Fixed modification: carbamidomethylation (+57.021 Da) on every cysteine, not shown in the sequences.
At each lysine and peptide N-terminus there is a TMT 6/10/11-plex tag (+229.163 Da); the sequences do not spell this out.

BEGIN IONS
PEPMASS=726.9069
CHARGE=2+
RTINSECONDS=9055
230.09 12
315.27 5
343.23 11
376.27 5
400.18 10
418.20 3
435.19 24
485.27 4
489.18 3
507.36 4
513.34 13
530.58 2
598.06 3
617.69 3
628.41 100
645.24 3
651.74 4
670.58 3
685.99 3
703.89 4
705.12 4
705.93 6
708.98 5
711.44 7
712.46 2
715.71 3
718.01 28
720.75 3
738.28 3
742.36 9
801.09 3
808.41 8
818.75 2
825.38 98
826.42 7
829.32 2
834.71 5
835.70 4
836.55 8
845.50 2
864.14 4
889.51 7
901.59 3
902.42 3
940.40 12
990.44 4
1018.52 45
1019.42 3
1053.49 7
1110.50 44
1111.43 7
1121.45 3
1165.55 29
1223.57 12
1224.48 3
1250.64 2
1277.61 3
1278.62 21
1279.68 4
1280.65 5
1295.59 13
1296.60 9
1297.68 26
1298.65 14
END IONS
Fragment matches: 315.27 (a1) | 343.23 (b1) | 400.18 (b2) | 418.20 (y3-NH3) | 435.19 (y3) | 485.27 (a3) | 513.34 (b3) | 628.41 (b4) | 711.44 (y5) | 712.46 (y5 13C) | 718.01 (precursor-H2O^2+) | 742.36 (b5) | 808.41 (y6-NH3) | 825.38 (y6) | 826.42 (y6 13C) | 889.51 (b6) | 940.40 (y7) | 1018.52 (b7) | 1019.42 (b7 13C) | 1053.49 (y8) | 1110.50 (y9) | 1111.43 (y9 13C) | 1165.55 (b8) | 1250.64 (a9) | 1278.62 (b9) | 1279.68 (b9 13C)
First choice: LGIDNFEFIR
Conf.: near certain, 99%
Modifications: only the fixed ones; Precursor mass error: +1.2 ppm; Intensity explained: 72%; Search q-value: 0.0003; Protein's organism: Homo sapiens; Observed mass: 1451.799 Da

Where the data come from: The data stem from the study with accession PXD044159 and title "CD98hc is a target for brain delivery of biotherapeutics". The sample material stems from Homo sapiens. Protease: trypsin. The fragmentation method was CID, and the measurements were made on Orbitrap Fusion. Fragment m/z values are accurate only to about 0.5.